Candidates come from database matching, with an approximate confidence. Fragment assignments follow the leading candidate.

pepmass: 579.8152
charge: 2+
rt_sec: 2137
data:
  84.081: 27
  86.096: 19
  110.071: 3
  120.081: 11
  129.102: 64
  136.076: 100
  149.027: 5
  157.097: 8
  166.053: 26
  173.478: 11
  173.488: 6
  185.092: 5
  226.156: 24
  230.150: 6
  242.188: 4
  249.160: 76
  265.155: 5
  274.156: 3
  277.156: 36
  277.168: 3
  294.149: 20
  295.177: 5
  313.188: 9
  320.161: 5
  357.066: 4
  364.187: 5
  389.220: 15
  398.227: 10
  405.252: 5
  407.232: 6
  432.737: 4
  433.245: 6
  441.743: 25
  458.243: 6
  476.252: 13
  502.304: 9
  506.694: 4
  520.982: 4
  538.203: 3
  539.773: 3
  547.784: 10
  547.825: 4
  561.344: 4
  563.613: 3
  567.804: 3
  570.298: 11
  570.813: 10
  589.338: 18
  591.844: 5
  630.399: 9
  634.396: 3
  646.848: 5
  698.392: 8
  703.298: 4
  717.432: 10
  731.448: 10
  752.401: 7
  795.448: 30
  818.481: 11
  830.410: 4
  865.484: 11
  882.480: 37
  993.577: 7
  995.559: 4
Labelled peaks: 166.05 = y1 | 294.15 = y2 | 407.23 = y3 | 570.30 = y4 | 698.39 = y5 | 795.45 = y6 | 398.23 = y6 2+ | 882.48 = y7 | 441.74 = y7 2+ | 995.56 = y8 | 277.16 = b2 | 364.19 = b3 | 589.34 = b5 | 752.40 = b6 | 865.48 = b7 | 433.25 = b7 2+ | 993.58 = b8 | 230.15 = y2-CH4SO | 389.22 = y3-H2O | 634.40 = y5-CH4SO | 731.45 = y6-CH4SO | 818.48 = y7-CH4SO | 432.74 = y7-H2O 2+ | 249.16 = a2 | 561.34 = a5 | 570.81 = precursor-H2O 2+ | 157.10 = int. SP-CO | 185.09 = int. SP | 226.16 = int. PK | 242.19 = int. IK | 295.18 = int. SPK-H2O | 313.19 = int. SPK | 405.25 = int. KYI | 476.25 = int. SPKY | 502.30 = int. PKYI | 630.40 = int. PKYIK | 84.08 = K-NH3 immonium | 86.10 = L/I immonium | 136.08 = Y immonium
Matches:
1. YLSPKYIKM(+15.99), probability 99%
Modifications: oxidation on M9; Error: +0.3 ppm; From protein: Eukaryotic initiation factor 4A-I (EIF4A1, P60842); Taxon: Homo sapiens; Measured neutral mass: 1157.616 Da

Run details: The origin of the sample is Homo sapiens. Sample details: run type: fraction series; strain: SK-N-MC expressing HLA-A*02:01; material: cells; health: Ewing sarcoma; treatment: interferon gamma; dose: 100 IU/mL; time: 24 h; extract: HLA class I peptides (bb7.2 immunoprecipitation); fraction: 10. Undigested sample; no protease applied. Instrument = Orbitrap Fusion; fragmentation = HCD.